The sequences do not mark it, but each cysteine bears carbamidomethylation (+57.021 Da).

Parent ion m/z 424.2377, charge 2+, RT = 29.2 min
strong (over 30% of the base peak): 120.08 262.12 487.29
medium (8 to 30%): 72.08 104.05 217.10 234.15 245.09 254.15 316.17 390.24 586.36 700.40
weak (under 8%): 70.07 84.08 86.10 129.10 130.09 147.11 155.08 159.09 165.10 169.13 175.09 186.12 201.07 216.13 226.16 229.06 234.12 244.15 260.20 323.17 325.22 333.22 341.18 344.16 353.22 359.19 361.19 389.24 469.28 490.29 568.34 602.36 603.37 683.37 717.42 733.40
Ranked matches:
  FNVPGVSK (high)
PTMs: none | Theoretical neutral mass: 846.4600 Da | Protein: Large ribosomal subunit protein bL31 (rpmE, Q7MYC6) | Protein's organism: Photorhabdus laumondii | Neutral mass: 846.461 Da
Peak annotations: {"147.11": "y1", "234.15": "y2", "333.22": "y3", "390.24": "y4", "487.29": "y5", "244.15": "y5²⁺", "586.36": "y6", "700.40": "y7", "262.12": "b2", "361.19": "b3", "129.10": "y1-H2O", "130.09": "y1-NH3", "216.13": "y2-H2O", "469.28": "y5-H2O", "568.34": "y6-H2O", "245.09": "b2-NH3", "344.16": "b3-NH3", "234.12": "a2", "155.08": "internal PG", "254.15": "internal VPG", "341.18": "internal PGVS", "353.22": "internal VPGV", "70.07": "immonium P", "72.08": "immonium V", "84.08": "immonium K-NH3", "120.08": "immonium F"}

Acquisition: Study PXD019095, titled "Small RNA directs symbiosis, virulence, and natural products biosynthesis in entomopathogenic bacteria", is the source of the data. The sample analysed here came from Photorhabdus laumondii. The study examines how the Hfq-dependent small RNA ArcZ controls specialized metabolite production in entomopathogenic bacteria by base-pairing with the mRNA of the repressor HexA. Label-free proteomics of bacterial cell pellets was used alongside transcriptomics to describe the regulon. Proteolysis: trypsin. Mass spectrometer used: Q Exactive.